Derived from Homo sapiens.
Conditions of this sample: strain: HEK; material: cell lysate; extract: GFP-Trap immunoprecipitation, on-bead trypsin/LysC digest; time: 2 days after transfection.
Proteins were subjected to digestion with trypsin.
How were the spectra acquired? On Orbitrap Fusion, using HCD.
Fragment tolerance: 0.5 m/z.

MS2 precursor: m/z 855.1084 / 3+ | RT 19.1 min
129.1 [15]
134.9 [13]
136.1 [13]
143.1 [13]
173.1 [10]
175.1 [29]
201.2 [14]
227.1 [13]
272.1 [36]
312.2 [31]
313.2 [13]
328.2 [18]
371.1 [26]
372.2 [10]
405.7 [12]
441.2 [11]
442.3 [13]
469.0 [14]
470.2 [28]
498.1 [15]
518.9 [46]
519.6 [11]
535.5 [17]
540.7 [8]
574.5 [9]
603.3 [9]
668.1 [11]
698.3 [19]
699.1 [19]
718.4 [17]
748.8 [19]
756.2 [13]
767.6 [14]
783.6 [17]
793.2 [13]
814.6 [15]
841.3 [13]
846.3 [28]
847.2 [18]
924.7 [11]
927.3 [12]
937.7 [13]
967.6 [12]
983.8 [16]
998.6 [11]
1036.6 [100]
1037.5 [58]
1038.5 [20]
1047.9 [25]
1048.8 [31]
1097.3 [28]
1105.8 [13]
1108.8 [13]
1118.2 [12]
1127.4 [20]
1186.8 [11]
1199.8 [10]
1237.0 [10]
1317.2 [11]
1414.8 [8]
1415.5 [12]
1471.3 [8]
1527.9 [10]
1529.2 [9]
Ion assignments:
175.1 → y1 +R
312.2 → y2 +H
441.2 → y3 +E
405.7 → y6++ +IQK
1036.6 → y8 +PE
518.9 → y8++
783.6 → y13++
983.8 → y17++
1047.9 → y18++ +K
1097.3 → y19++ +V
143.1 → b2 +AA
272.1 → b3 +E
371.1 → b4 +V
470.2 → b5 +V
927.3 → b9
998.6 → b10 +A
535.5 → b11++ +A
1527.9 → b15
442.3 → a5
1037.5 → y8 isotope
Peptide candidates:
- AAEVVKNTNAAEESLPEIQKEHR [99%]
PTMs: none; Intensity explained: 47%; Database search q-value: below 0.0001; Species: Homo sapiens